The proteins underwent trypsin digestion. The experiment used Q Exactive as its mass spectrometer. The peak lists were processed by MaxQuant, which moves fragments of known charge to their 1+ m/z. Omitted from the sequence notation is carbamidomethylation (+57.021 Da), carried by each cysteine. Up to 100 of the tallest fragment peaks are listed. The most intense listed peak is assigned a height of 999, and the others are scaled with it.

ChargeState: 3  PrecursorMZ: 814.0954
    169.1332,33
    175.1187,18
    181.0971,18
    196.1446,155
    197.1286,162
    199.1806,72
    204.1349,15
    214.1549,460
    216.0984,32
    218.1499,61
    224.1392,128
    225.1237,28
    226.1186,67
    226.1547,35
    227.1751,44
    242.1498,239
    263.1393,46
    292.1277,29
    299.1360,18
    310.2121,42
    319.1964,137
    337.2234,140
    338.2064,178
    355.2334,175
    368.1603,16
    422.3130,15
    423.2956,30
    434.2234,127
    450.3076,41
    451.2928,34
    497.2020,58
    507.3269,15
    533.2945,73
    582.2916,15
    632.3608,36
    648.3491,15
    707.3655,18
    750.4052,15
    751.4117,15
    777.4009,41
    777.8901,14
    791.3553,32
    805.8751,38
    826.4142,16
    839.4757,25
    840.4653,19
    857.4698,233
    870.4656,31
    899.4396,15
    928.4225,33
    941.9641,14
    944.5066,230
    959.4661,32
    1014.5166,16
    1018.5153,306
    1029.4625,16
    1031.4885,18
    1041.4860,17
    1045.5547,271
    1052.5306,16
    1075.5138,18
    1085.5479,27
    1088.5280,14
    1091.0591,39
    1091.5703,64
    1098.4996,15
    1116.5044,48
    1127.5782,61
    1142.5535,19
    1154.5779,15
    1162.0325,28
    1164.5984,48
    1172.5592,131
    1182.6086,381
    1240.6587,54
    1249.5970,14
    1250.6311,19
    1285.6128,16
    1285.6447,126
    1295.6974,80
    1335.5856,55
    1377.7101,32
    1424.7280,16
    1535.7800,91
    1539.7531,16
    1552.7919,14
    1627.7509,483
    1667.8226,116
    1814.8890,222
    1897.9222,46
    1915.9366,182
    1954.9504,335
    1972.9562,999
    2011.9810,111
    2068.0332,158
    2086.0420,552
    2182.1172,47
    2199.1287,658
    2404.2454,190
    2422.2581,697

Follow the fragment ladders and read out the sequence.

Charge 3+ and m/z 814.0954 put the neutral mass of the precursor at 2439.264 Da.

y ions, from the C-terminus, starting at water plus a proton (19.018):
y2 218.1499: +199.1321 = maybe A + K; order not shown
y3 319.1964: +101.0465 = T
y4 434.2234: +115.0270 = D
y5 533.2945: +99.0711 = V
y6 632.3608: +99.0663 = V
y8 857.4698: +225.1090 = maybe P + Q; order not shown
y9 944.5066: +87.0368 = S
y10 1045.5547: +101.0481 = T
y11 1182.6086: +137.0539 = H
y12 1295.6974: +113.0888 = L/I
y13 1424.7280: +129.0306 = E
y14 1552.7919: +128.0639 = Q
y15 1667.8226: +115.0307 = D
y16 1814.8890: +147.0664 = F
y17 1915.9366: +101.0476 = T
y18 1972.9562: +57.0196 = G
y19 2086.0420: +113.0858 = L/I
y20 2199.1287: +113.0867 = L/I
The last y ion falls 241.14 short of MH+, which corresponds to maybe L/I + Q; order not shown

Beginning at a proton (1.007), read the b ions from the N-terminus:
b2 242.1498: +241.1425 = maybe L/I + Q; order not shown
b3 355.2334: +113.0836 = L/I

Combined: {241.1425}LLGTFDQELHTS{225.1090}VVDT{199.1321}. These steps give only the mass of each gap. L stands for leucine or isoleucine, which have the same mass.

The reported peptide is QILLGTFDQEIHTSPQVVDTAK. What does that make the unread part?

QI accounts for the 241.1425 gap (calc. 241.143).
PQ accounts for the 225.1090 gap (calc. 225.111).
AK accounts for the 199.1321 gap (calc. 199.132).
The peptide's calculated mass is 2439.265 Da.

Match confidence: 0.99
Labelled peaks:
ion	m/z
internal-IL-CO	199.1806
a2	214.1549
y2	218.1499
b2-H2O	224.1392
b2-NH3	225.1237
internal-PQ	226.1186
internal-IL	227.1751
b2	242.1498
y3	319.1964
b3-H2O	337.2234
b3-NH3	338.2064
b3	355.2334
y4	434.2234
b4-H2O	450.3076
b4-NH3	451.2928
b5-H2O	507.3269
y5	533.2945
y6	632.3608
y12++	648.3491
y8	857.4698
b8-H2O	870.4656
y16-NH3++	899.4396
y9	944.5066
y10	1045.5547
b19-H2O++	1052.5306
y20-H2O++	1091.0591
y20-H2O++ 13C	1091.5703
b10-H2O	1127.5782
y11-H2O	1164.5984
y11	1182.6086
b11-H2O	1240.6587
y12	1295.6974
b12-H2O	1377.7101
y13	1424.7280
y14-NH3	1535.7800
y14	1552.7919
y15	1667.8226
y16	1814.8890
y17-H2O	1897.9222
y17	1915.9366
y18-H2O	1954.9504
y18	1972.9562
y19-H2O	2068.0332
y19	2086.0420
y20-NH3	2182.1172
y20	2199.1287